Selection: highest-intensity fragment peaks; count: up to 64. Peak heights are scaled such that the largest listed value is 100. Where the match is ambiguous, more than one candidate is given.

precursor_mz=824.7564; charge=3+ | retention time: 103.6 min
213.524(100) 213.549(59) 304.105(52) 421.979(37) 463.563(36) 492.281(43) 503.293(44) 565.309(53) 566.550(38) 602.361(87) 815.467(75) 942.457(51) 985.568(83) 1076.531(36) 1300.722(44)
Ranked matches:
  YMHSGPVVAMVWEGLNVVK(+42.01)TGR	highly likely
Elemental formula: C111H174N30O30S2
Calculated monoisotopic mass: 2471.2454 Da
Precursor mass error: +0.8 ppm
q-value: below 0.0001
Observed mass: 2471.247 Da
Order not shown by the fragments: Y1-A9, M10-V11, W12-E13, G14-L15, N16-V17, K19-R22
Fragment annotation:
503.293,y4
602.361,y5
815.467,y7
985.568,y9
1300.722,y11
942.457,b9

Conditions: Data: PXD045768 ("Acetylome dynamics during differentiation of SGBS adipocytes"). Source organism: Homo sapiens. Sample details: strain: SGBS; material: differentiating adipocytes (cells); treatment: adipogenic differentiation; extract: acetyl-lysine immunoaffinity enriched peptides. Enzyme used for proteolysis: trypsin. Instrument used: Q Exactive HF.